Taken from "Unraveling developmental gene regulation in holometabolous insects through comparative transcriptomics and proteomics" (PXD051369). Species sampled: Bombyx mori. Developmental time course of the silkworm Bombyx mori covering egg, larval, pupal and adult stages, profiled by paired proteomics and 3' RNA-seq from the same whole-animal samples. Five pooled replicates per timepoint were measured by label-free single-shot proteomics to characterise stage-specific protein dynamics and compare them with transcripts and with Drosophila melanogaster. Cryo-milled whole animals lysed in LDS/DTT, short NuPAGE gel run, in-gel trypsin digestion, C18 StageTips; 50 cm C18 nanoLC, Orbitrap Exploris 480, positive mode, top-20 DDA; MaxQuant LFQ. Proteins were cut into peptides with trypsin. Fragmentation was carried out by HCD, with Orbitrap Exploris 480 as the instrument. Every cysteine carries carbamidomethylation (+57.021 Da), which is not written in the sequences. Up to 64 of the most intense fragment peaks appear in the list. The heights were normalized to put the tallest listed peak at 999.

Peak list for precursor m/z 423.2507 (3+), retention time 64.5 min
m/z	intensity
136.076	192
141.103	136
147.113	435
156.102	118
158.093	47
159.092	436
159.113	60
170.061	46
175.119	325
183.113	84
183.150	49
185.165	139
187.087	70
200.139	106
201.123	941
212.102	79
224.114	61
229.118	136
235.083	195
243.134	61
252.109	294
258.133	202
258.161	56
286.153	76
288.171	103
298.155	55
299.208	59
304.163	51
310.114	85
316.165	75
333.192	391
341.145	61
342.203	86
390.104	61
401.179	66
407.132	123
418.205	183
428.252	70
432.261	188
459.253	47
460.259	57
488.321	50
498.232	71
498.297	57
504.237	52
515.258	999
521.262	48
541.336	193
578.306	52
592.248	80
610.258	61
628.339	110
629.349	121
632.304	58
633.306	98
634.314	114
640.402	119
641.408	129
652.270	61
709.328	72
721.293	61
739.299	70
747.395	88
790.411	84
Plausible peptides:
  AKVEIVLPNER | secure, 99%
Explained intensity: 34%
Cleavages seen: 9 of 10
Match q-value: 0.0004
Observed mass: 1266.730 Da
Fragment assignments: 515.26 is y_4, 175.12 is y_1, 258.13 is y_4 2+, 541.34 is b_5, 418.21 is y_3, 141.10 is b_3-H2O 2+, 640.40 is b_6, 628.34 is y_5, 200.14 is b_2, 342.20 is VEI internal, 183.11 is b_2-NH3, 286.15 is y_2-H2O, 498.23 is y_4-NH3, 428.25 is b_4, 401.18 is y_3-NH3, 341.15 is PNE internal, 299.21 is b_3, 304.16 is y_2, 158.09 is y_1-NH3